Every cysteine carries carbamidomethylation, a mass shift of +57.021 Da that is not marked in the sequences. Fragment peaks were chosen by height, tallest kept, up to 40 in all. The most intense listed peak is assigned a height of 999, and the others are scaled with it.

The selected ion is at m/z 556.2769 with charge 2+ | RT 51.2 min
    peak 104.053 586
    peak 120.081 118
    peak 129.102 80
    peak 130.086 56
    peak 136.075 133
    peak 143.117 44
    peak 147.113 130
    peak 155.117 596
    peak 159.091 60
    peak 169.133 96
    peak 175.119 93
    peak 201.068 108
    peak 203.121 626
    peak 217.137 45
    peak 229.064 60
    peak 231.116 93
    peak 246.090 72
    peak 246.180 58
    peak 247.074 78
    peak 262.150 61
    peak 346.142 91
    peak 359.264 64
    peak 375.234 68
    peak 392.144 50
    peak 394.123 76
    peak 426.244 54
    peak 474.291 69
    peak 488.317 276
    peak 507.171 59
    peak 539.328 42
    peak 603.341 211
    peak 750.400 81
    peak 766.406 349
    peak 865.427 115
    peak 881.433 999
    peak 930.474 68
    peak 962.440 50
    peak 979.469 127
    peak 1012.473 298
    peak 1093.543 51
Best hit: VMDYDLLSR
How sure: 0.80
Alternative assignments: VMDYDLISR (prob. 0.20)
I/L variants: identical fragment masses.
Precursor neutral mass: 1110.539 Da
Assignments (top candidate):
881.433,y7
203.121,a2
104.053,imm. M
766.406,y6
1012.473,y8
488.317,y4
603.341,y5
136.075,imm. Y
231.116,b2
175.119,y1
346.142,b3
247.074,int. MD
394.123,int. DYD
375.234,y3
262.150,y2

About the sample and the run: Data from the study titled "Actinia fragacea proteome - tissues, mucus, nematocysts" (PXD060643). Taxon: Actinia fragacea. Sample conditions: material: nematocysts; extract: SDT buffer protein extract, trypsin digest. Digestion of the proteins employed trypsin. Recorded on Q Exactive HF.